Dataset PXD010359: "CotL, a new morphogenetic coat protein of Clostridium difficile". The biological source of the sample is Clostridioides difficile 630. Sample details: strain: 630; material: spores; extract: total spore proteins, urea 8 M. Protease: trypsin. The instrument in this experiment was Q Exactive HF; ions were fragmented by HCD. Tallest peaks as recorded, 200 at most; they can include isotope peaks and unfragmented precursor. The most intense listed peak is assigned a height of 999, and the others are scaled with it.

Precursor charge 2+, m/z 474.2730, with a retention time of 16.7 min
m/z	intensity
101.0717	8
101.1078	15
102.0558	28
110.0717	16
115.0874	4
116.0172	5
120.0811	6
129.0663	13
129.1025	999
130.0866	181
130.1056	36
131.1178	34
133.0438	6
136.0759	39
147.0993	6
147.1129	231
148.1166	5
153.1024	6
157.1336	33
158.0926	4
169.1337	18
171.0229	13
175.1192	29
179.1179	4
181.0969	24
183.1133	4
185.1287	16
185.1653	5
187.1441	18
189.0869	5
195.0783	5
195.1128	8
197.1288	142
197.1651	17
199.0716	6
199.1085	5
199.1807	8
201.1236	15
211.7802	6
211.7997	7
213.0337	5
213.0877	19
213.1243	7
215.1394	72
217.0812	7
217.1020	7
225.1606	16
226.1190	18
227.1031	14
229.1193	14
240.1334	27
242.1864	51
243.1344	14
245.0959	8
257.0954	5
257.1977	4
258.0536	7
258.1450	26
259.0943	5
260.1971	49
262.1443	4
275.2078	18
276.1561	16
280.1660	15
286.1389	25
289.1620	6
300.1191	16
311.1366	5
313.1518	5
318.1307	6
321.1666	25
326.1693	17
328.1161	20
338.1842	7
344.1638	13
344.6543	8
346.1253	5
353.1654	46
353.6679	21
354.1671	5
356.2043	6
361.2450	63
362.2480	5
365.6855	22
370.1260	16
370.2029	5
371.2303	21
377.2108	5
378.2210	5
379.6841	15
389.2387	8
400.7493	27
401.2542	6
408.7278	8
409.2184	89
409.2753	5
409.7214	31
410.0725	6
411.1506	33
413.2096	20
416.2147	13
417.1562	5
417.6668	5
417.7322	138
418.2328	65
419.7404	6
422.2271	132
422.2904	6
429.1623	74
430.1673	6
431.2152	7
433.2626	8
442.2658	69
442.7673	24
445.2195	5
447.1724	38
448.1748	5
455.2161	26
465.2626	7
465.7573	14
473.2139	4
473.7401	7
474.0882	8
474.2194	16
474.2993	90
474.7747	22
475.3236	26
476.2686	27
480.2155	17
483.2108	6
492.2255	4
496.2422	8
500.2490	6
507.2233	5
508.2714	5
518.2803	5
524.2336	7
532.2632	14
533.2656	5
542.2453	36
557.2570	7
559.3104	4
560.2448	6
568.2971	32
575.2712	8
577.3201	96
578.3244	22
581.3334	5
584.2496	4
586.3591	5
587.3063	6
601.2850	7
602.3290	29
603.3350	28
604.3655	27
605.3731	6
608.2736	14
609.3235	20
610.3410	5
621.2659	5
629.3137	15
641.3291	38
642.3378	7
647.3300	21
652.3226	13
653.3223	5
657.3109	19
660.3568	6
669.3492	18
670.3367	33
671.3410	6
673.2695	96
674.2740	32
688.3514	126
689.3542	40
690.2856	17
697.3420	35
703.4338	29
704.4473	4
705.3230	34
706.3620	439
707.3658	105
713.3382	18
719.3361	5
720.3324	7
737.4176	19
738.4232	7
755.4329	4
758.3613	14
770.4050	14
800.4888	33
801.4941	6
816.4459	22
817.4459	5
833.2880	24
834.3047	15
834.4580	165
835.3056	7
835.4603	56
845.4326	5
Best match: IKETDTIK
Confidence: very strong
Modified residues: none
Formula: C41H74N10O15
Backbone bonds with an ion: 7 of 7
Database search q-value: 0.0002
Species: Clostridioides difficile
Measured neutral mass: 946.531 Da
Ions assigned: 129.1025: y1-H2O; 706.3620: y6; 147.1129: y1; 130.0866: y1-NH3; 834.4580: y7; 417.7322: y7++; 688.3514: b6; 707.3658: y6 13C; 577.3201: y5; 409.2184: y7-NH3++; 418.2328: y7++ 13C; 361.2450: y3; 835.4603: y7 13C; 242.1864: b2; 260.1971: y2; 689.3542: b6 13C; 447.1724: internal ETDT; 130.1056: y1-H2O 13C; 670.3367: b6-H2O; 409.7214: y7-NH3++ 13C; 102.0558: imm. E; 476.2686: y4; 578.3244: y5 13C; 816.4459: y7-H2O; 371.2303: b3; 328.1161: internal ETD-H2O; 474.2194: internal KETD; 300.1191: internal TDT-H2O; 225.1606: b2-NH3; 101.1078: imm. K; 465.7573: precursor-NH3++; 408.7278: y7-H2O++; 431.2152: internal TDTI; 289.1620: y5++; 318.1307: internal TDT; 671.3410: b6-H2O 13C; 587.3063: b5; 660.3568: a6; 346.1253: internal ETD; 148.1166: y1 13C; 817.4459: y7-H2O 13C; 362.2480: y3 13C; 448.1748: internal ETDT 13C; 559.3104: y5-H2O